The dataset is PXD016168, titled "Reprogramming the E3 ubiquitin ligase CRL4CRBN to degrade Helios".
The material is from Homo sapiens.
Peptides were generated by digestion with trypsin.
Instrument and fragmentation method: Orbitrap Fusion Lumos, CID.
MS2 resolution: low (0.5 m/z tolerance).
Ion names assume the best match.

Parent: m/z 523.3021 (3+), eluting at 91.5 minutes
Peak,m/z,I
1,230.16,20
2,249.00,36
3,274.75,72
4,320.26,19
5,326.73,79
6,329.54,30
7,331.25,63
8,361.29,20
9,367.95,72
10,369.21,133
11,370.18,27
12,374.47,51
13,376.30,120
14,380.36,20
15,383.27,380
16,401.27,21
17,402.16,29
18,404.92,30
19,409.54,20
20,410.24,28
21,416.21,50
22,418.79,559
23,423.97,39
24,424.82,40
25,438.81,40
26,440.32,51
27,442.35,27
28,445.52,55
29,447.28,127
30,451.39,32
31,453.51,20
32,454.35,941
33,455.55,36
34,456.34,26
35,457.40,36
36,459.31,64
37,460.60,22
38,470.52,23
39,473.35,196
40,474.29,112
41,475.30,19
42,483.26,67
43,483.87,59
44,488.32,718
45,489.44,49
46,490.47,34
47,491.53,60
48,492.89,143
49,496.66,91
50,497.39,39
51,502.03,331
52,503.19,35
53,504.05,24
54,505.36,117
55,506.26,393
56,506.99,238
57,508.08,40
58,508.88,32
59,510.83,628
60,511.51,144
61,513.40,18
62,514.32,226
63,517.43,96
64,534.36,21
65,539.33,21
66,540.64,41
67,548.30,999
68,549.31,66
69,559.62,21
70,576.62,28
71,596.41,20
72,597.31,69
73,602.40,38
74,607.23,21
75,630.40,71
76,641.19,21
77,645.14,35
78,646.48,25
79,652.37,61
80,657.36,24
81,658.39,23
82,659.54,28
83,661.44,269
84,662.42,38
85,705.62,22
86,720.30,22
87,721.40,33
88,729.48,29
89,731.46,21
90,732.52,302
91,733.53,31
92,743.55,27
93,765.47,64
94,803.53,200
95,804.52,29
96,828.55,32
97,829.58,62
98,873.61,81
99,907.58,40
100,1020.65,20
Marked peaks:
548.30 → y4
454.35 → b8²⁺
510.83 → b9²⁺
418.79 → b7²⁺
383.27 → b6²⁺
502.03 → b9-H2O²⁺
732.52 → y6
661.44 → y5
803.53 → y7
517.43 → prec-H2O³⁺
549.31 → y4 M+1
765.47 → b6
652.37 → b5
907.58 → b8
662.42 → y5 M+1
451.39 → y3
733.53 → y6 M+1
804.52 → y7 M+1
1020.65 → b9
Leading candidate: (+229.16)-HGNGGLAALPYLR (99%)
PTMs: a TMT 6/10/11-plex tag on the N-terminus
Formula: C68[13C]4H115N20[15N]O18
Monoisotopic mass: 1566.8834 Da
Mass error: +0.7 ppm
Share of listed intensity explained: 49%
Bond coverage: 6 of 12
From protein: EP300-interacting inhibitor of differentiation 2 (EID2, Q8N6I1)
Position in protein: 129-141